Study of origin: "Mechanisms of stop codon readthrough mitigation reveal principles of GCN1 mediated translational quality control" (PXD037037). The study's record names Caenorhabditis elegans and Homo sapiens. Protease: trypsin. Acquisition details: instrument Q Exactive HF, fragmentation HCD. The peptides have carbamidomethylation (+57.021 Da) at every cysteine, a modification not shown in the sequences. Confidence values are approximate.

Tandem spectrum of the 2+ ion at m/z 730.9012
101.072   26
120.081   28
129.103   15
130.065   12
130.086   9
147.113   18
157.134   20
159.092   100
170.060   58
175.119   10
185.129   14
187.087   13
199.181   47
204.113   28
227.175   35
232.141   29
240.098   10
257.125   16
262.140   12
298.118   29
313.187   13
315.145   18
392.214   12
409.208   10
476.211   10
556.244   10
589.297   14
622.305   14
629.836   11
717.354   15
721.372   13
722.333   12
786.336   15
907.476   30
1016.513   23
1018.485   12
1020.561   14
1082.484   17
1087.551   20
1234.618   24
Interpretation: ALQQISVVTESGTK (0.99)
Modified residues: none; Calculated monoisotopic mass: 1459.7882 Da; Precursor error: -0.3 ppm; Share of listed intensity explained: 25%; Backbone bonds with an ion: 8 of 13; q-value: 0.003; Measured neutral mass: 1459.788 Da; Specificity: one end was not made by the enzyme; Order not fixed by the main ion series: A1-L2, S6-V7, T9-E10, S11-T13
Labelled peaks:
y1: 147.113
y4: 392.214
y6: 622.305
y7: 721.372
y9: 907.476
y10: 1020.561
b2: 185.129
b3: 313.187
y1-H2O: 129.103
y1-NH3: 130.086
y12-H2O++: 629.836
a2: 157.134
immonium Q: 101.072